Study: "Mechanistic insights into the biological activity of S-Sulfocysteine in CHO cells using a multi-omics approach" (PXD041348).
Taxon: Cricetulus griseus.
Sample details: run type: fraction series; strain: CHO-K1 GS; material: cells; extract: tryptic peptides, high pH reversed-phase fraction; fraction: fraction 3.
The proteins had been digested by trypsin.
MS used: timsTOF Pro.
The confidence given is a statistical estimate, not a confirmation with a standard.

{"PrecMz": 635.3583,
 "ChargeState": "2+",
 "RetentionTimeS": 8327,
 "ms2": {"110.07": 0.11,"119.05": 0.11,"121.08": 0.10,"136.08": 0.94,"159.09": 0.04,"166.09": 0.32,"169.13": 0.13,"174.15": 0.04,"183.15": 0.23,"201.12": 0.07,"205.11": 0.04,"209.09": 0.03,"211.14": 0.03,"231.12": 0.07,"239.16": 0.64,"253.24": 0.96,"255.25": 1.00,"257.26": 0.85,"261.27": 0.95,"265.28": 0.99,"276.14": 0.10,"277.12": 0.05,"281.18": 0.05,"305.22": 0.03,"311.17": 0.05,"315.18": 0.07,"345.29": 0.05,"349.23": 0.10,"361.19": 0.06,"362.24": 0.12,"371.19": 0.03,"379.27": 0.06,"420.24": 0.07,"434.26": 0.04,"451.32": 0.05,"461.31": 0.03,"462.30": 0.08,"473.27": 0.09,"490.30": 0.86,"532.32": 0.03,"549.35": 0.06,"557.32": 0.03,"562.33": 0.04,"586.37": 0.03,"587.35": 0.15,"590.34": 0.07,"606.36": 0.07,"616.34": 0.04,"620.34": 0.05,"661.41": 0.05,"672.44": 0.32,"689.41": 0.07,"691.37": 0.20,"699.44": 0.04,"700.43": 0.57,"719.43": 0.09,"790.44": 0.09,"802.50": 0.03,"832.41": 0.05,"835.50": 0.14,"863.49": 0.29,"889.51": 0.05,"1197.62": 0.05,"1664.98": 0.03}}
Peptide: [+304.2071]-GQPIYIQF (possible, 50%) or [+304.2071]-GQPIYLQF (possible, 50%)
Mass alone cannot separate the I and L versions.
Identified fragments (top candidate): imm. Y (136.08), y1 (166.09), y2-17 (277.12), whole tag (305.22), b1 (362.24), a2 (462.30), b2-17 (473.27), b2 (490.30), b3 (587.35), a4 (672.44), b4 (700.43), a5 (835.50), b5 (863.49)